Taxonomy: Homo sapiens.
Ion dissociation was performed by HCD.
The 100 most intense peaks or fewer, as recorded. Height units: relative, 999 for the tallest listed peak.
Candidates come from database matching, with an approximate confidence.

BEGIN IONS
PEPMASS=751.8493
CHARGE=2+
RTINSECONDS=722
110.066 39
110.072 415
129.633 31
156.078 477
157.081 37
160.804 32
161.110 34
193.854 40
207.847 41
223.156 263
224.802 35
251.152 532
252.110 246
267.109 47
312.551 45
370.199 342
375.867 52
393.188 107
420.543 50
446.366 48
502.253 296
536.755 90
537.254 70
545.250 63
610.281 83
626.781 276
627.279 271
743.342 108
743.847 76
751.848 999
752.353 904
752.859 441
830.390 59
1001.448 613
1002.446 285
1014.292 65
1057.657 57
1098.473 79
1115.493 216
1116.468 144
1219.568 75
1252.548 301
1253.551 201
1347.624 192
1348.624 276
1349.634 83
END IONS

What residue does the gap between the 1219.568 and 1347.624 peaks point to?
Gap: 128.056 | Match: glutamine (Q) | Residue mass: 128.059

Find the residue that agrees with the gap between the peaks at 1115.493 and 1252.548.
Subtraction gives 137.055, which matches the residue mass of histidine (H) (137.059).

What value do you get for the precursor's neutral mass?
Taking the proton mass 1.00728 off the m/z and then multiplying by 2 gives 1501.684 Da.

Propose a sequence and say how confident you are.
  HLHNPSSGQNFQH, almost certain, 99%

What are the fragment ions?
156.078 = y1+; 545.250 = y4+; 1001.448 = y9+; 1115.493 = y10+; 1252.548 = y11+; 626.781 = y11++; 251.152 = b2+; 502.253 = b4+; 830.390 = b8+; 536.755 = b10++; 1219.568 = b11+; 1347.624 = b12+; 267.109 = y2-NH3+; 1098.473 = y10-NH3+; 370.199 = b3-H2O+; 223.156 = a2+; 743.342 = p-NH3++; 751.848 = p++; 252.110 = HN internal; 110.072 = immonium H; 157.081 = y1+ iso1; 537.254 = b10++ iso1; 627.279 = y11++ iso1; 743.847 = p-NH3++ iso1; 752.353 = p++ iso1; 752.859 = p++ iso2; 1002.446 = y9+ iso1; 1253.551 = y11+ iso1; 1348.624 = b12+ iso1; 1349.634 = b12+ iso2

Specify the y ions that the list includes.
y1, y4, y9, y10 and y11.